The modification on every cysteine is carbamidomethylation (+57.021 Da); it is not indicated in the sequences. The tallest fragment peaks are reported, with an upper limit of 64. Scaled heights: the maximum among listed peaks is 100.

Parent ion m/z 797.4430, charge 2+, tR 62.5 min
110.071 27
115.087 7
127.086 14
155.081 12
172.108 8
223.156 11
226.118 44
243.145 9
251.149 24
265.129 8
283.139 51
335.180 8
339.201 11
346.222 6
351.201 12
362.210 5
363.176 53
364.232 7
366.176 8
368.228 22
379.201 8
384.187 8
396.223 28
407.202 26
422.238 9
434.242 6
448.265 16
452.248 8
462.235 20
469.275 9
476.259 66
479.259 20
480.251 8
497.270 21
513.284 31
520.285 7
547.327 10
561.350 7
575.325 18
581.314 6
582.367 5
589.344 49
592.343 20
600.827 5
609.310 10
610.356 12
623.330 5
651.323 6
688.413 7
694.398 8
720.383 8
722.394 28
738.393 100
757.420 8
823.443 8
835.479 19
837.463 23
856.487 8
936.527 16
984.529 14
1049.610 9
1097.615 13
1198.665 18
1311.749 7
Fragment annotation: 513.28 y4, 738.39 y6 +PQ, 837.46 y7 +V, 984.53 y8 +F, 1097.62 y9 +L, 1198.67 y10 +T, 1311.75 y11 +L, 155.08 b2 +GP, 283.14 b3 +Q, 396.22 b4 +L, 497.27 b5 +T, 610.36 b6 +L, 757.42 b7 +F, 856.49 b8 +V, 265.13 b3-H2O, 479.26 b5-H2O, 592.34 b6-H2O, 600.83 b11-H2O++, 127.09 a2, 368.23 a4, 469.28 a5, 223.16 internal HI-CO, 226.12 internal PQ, 251.15 internal HI, 339.20 internal PQL, 363.18 internal PQH, 364.23 internal HIL, 476.26 internal PQHI, 589.34 internal PQHIL, 110.07 imm. H
Call: GPQLTLFVPQHILM
Confidence in the match: very strong, 99%
Runners-up: none in contention
Modified residues: none
Calculated mass: 1592.8749 Da
Precursor error: -2.1 ppm
Share of listed intensity explained: 68%
Bond coverage: 8 of 13
Organism: Homo sapiens

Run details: Sampled organism(s): Homo sapiens. Fragment ions were generated by HCD.